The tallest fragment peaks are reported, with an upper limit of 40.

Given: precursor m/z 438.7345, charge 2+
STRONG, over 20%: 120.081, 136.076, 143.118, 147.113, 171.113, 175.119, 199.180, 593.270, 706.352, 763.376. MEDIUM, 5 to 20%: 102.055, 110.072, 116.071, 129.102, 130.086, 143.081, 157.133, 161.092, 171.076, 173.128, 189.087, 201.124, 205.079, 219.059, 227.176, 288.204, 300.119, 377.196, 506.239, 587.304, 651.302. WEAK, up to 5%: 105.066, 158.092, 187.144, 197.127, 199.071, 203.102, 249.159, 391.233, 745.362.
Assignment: LGLSEMAR
Reliability: 0.99
Modifications: none | Chemical formula: C36H65N11O12S | Calculated monoisotopic mass: 875.4535 Da | Precursor error: +1.1 ppm | Bond coverage: 6 of 7 | Order taken from the database: M6-A7
Marked peaks: E immonium = 102.055; a_2 = 143.118; y_1-NH3 = 158.092; b_2 = 171.113; internal LS-CO = 173.128; y_1 = 175.119; internal LS = 201.124; y_3 = 377.196; y_4 = 506.239; y_5 = 593.270; y_6 = 706.352; y_7-H2O = 745.362; y_7 = 763.376

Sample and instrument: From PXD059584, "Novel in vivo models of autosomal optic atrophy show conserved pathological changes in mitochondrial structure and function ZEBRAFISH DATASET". The sample was obtained from Danio rerio. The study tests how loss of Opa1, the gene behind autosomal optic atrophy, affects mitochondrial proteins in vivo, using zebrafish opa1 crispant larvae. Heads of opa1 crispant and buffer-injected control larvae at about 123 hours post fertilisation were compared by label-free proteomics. Conditions of this sample: material: larval heads. Proteins were proteolysed with trypsin. Run on Q Exactive. These are deconvoluted peaks, so an ion of higher charge, the precursor included, can appear at its 1+ m/z.